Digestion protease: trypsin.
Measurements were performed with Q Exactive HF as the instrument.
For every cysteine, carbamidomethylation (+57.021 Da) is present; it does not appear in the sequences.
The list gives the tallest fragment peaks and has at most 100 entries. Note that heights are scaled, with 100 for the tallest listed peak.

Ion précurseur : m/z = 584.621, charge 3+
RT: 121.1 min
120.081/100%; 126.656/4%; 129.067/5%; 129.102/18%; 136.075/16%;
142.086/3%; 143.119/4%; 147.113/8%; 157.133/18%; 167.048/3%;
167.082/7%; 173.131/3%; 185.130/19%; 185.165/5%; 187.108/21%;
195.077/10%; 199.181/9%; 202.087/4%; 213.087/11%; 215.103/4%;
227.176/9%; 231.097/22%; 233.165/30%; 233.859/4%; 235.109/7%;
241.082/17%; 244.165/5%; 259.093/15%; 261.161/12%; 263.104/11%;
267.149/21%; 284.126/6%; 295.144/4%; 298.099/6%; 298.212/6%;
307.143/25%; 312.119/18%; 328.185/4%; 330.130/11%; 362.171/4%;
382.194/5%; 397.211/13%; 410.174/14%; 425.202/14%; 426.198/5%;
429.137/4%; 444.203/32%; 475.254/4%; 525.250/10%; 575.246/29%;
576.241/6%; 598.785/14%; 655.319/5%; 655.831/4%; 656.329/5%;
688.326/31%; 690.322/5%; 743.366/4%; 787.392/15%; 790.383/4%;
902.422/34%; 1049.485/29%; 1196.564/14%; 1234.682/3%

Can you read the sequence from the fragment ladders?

Neutral mass 1750.841 Da (precursor m/z 584.621, 3+).

y series, C-terminal residue first, counted from water plus a proton (19.018):
y1 147.113: +128.095 = K
y2 307.143: +160.030 = C(+57.02)
y3 444.203: +137.060 = H
y4 575.246: +131.043 = M
y? 1196.564: +621.318 = unidentified residues
From the final y ion to the full peptide (MH+): 555.28 = unidentified residues

The b series is read from the N-terminus and starts from a proton (1.007):
b2 259.093: +258.086 = maybe E + E
b3 330.130: +71.037 = A

b 330.130 plus y 1196.564 differs from the neutral mass plus two protons by 226.16 = maybe L/I + L/I

Combined: (258.086 Da)A(226.16 Da)(621.318 Da)MHCK. These steps give only the mass of each gap.

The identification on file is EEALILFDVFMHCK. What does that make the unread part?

258.086 = EE (calculated 258.085)
226.16 = LI (calculated 226.168)
621.318 = LFDVF (calculated 621.316)
Calculated mass 1750.842 Da; observed 1750.841 Da.

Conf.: 90%
Also possible: EEALIFLDVFMHCK, probability 10%
Ion assignments for the leading candidate:
120.081 → imm(F)
129.102 → y1-H2O
147.113 → y1
231.097 → a2
241.082 → b2-H2O
259.093 → b2
298.212 → int ALI
307.143 → y2
312.119 → b3-H2O
330.130 → b3
362.171 → int FDV
425.202 → b4-H2O
429.137 → int MHC
444.203 → y3
475.254 → int LFDV
575.246 → y4
598.785 → y9++
655.319 → y10++
1196.564 → y9